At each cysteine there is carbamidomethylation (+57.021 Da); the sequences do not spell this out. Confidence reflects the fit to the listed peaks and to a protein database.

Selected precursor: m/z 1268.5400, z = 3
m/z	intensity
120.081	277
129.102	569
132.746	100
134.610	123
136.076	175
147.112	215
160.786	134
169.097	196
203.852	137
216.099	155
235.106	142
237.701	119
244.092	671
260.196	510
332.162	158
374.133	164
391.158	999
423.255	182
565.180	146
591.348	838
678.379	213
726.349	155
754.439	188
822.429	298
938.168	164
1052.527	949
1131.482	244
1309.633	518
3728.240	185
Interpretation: NEFVQKGEADDEDDDEDGQDNQGTVTEGSSPAYLK with an M+1 precursor
Reliability: probable, 90%
Theoretical neutral mass: 3801.5885 Da | Intensity explained: 75% | Bond coverage: 9 of 34 | Protein match: Protein polybromo-1 (PBRM1, Q86U86) | Position in protein: 149-183 | Observed mass: 3802.598 Da (M+1 peak) | Stretches of unproven order: N1-E2, V4-V25, T26-E27, G28-S29, P31-A32
Peaks accounted for: 147.11 y1; 260.20 y2; 423.26 y3; 591.35 y5; 678.38 y6; 822.43 y8; 1052.53 y10; 244.09 b2; 391.16 b3; 129.10 y1-H2O; 374.13 b3-NH3; 216.10 a2; 169.10 internal PA; 235.11 internal AY; 332.16 internal PAY; 120.08 Imm-F; 136.08 Imm-Y

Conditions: Species of origin: Homo sapiens. Sample conditions: material: peripheral blood mononuclear cells; treatment: inflammatory stimulation; extract: nuclear proteins; method: Q Exactive LC-MS/MS. Protease used: trypsin. The technique used to fragment the peptides was HCD.